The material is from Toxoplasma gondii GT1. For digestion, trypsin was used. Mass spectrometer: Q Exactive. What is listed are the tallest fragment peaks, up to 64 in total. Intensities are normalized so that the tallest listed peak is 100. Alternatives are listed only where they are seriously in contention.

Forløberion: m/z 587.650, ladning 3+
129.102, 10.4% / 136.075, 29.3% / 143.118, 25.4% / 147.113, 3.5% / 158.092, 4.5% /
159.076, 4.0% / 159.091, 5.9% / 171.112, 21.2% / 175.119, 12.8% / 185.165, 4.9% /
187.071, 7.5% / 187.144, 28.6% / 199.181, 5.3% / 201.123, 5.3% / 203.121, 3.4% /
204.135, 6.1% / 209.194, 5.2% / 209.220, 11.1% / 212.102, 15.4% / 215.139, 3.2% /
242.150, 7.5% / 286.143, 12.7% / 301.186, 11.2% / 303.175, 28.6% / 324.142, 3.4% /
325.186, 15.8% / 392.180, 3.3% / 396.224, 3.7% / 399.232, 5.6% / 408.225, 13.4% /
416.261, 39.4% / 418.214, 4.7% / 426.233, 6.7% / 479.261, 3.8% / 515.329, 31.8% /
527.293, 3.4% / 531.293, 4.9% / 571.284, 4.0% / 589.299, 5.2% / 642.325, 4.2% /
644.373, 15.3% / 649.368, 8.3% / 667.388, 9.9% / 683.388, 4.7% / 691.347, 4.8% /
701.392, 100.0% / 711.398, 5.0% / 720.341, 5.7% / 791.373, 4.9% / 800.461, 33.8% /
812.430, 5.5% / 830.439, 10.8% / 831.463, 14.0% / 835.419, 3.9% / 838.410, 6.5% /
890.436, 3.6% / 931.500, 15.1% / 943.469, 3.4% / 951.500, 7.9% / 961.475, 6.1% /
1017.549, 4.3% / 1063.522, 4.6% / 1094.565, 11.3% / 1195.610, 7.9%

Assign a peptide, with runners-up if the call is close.
AVAPNLTYMVGEVIGAR
Certainty: 99%

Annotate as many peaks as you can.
[(175.119, "y1 +R"), (303.175, "y3 +GA"), (416.261, "y4 +I"), (515.329, "y5 +V"), (644.373, "y6 +E"), (701.392, "y7 +G"), (800.461, "y8 +V"), (931.500, "y9 +M"), (1094.565, "y10 +Y"), (1195.610, "y11 +T"), (171.112, "b2 +AV"), (242.150, "b3 +A"), (830.439, "b8"), (961.475, "b9 +M"), (158.092, "y1-NH3"), (399.232, "y4-NH3"), (683.388, "y7-H2O"), (589.299, "y11-H2O++"), (649.368, "b7-H2O"), (812.430, "b8-H2O"), (943.469, "b9-H2O"), (143.118, "a2"), (159.076, "internal GE-CO"), (187.071, "internal GE"), (187.144, "internal LT-CO"), (212.102, "internal PN"), (215.139, "internal LT"), (325.186, "internal PNL"), (396.224, "internal APNL"), (426.233, "internal PNLT"), (720.341, "internal PNLTYM"), (136.075, "imm. Y")]